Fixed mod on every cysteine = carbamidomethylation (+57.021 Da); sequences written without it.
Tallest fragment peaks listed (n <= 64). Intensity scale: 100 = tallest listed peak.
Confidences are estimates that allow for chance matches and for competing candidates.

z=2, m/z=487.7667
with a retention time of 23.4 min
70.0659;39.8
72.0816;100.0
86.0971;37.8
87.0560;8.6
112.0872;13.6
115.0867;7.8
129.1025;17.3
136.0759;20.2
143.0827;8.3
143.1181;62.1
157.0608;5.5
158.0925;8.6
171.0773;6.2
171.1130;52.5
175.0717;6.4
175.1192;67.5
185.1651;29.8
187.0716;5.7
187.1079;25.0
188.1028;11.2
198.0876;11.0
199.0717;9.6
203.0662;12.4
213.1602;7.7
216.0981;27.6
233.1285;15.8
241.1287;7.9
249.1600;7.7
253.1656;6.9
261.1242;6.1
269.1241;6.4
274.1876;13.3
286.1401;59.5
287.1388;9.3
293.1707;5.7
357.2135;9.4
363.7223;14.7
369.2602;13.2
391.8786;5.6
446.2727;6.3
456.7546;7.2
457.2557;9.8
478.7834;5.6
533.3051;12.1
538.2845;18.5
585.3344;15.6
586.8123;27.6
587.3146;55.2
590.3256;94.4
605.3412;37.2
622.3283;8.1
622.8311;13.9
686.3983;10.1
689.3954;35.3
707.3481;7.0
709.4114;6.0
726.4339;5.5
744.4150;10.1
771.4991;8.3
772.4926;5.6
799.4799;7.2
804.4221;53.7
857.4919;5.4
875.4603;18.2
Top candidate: VADVGSSIAR
ID confidence: near certain, 99%
Modified residues: none | Theoretical neutral mass: 973.5193 Da | Mass error: -0.4 ppm | Explained intensity: 50% | Bonds covered: 7 of 9 | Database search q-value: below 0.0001 | Protein: Precorrin-6A synthase [deacetylating] (FRAAL2802, Q0RM06) | Precursor neutral mass: 973.519 Da | Residues the ladder does not order: S7-A9
Fragment ions:
70.0659;39.8 "unknown"
72.0816;100.0 "imm(V)"
86.0971;37.8 "imm(L/I)"
87.0560;8.6 "unknown"
112.0872;13.6 "imm(R-NH3)"
115.0867;7.8 "unknown"
129.1025;17.3 "unknown"
136.0759;20.2 "unknown"
143.0827;8.3 "unknown"
143.1181;62.1 "a2"
157.0608;5.5 "internal-SS-H2O"
158.0925;8.6 "y1-NH3"
171.0773;6.2 "unknown"
171.1130;52.5 "b2"
175.0717;6.4 "internal-SS"
175.1192;67.5 "y1"
185.1651;29.8 "unknown"
187.0716;5.7 "internal-AD"
187.1079;25.0 "unknown"
188.1028;11.2 "unknown"
198.0876;11.0 "unknown"
199.0717;9.6 "unknown"
203.0662;12.4 "unknown"
213.1602;7.7 "unknown"
216.0981;27.6 "unknown"
233.1285;15.8 "unknown"
241.1287;7.9 "unknown"
249.1600;7.7 "unknown"
253.1656;6.9 "unknown"
261.1242;6.1 "unknown"
269.1241;6.4 "unknown"
274.1876;13.3 "unknown"
286.1401;59.5 "b3"
287.1388;9.3 "unknown"
293.1707;5.7 "unknown"
357.2135;9.4 "unknown"
363.7223;14.7 "unknown"
369.2602;13.2 "unknown"
391.8786;5.6 "unknown"
446.2727;6.3 "y4"
456.7546;7.2 "unknown"
457.2557;9.8 "unknown"
478.7834;5.6 "unknown"
533.3051;12.1 "y5"
538.2845;18.5 "unknown"
585.3344;15.6 "unknown"
586.8123;27.6 "unknown"
587.3146;55.2 "unknown"
590.3256;94.4 "y6"
605.3412;37.2 "unknown"
622.3283;8.1 "unknown"
622.8311;13.9 "unknown"
686.3983;10.1 "unknown"
689.3954;35.3 "y7"
707.3481;7.0 "unknown"
709.4114;6.0 "unknown"
726.4339;5.5 "unknown"
744.4150;10.1 "unknown"
771.4991;8.3 "unknown"
772.4926;5.6 "unknown"
799.4799;7.2 "unknown"
804.4221;53.7 "y8"
857.4919;5.4 "unknown"
875.4603;18.2 "y9"

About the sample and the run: Taxonomy: Frankia alni ACN14a. The sample: strain: ACN14a. The digesting enzyme was trypsin. The data come from Q Exactive.